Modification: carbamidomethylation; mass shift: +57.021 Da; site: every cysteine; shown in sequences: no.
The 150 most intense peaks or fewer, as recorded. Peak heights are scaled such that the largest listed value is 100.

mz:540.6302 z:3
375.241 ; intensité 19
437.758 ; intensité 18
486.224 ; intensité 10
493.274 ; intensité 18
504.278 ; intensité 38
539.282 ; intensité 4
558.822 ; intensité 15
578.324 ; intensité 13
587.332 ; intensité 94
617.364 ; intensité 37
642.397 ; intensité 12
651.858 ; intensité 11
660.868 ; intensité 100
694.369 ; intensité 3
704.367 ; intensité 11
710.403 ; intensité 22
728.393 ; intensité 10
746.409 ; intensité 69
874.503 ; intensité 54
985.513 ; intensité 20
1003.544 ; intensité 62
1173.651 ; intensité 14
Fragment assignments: 375.24 = y3; 437.76 = y7 2+; 493.27 = y8-H2O 2+; 504.28 = y4; 558.82 = y9 2+; 578.32 = y10-H2O 2+; 587.33 = y10 2+; 617.36 = y5; 651.86 = y11-H2O 2+; 660.87 = y11 2+; 710.40 = y12 2+; 728.39 = y6-H2O; 746.41 = y6; 874.50 = y7; 985.51 = b9-H2O; 1003.54 = y8; 1173.65 = y10
Leading candidate: EAVFGIEKEIEISR
P(correct): 0.99
Next best: none in contention
Mods: none | Share of listed intensity explained: 94% | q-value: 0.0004 | Neutral mass: 1618.869 Da | Stretches of unproven order: E1-A2, I12-R14

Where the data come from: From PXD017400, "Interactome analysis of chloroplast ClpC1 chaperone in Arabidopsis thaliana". organism=Arabidopsis thaliana. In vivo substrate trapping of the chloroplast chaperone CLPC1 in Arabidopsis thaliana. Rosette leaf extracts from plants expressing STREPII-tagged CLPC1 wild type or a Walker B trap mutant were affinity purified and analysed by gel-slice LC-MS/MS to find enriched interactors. Experimental condition: material: rosette leaf, StrepTactin affinity eluate. Protein cleavage by trypsin. The data come from Q Exactive.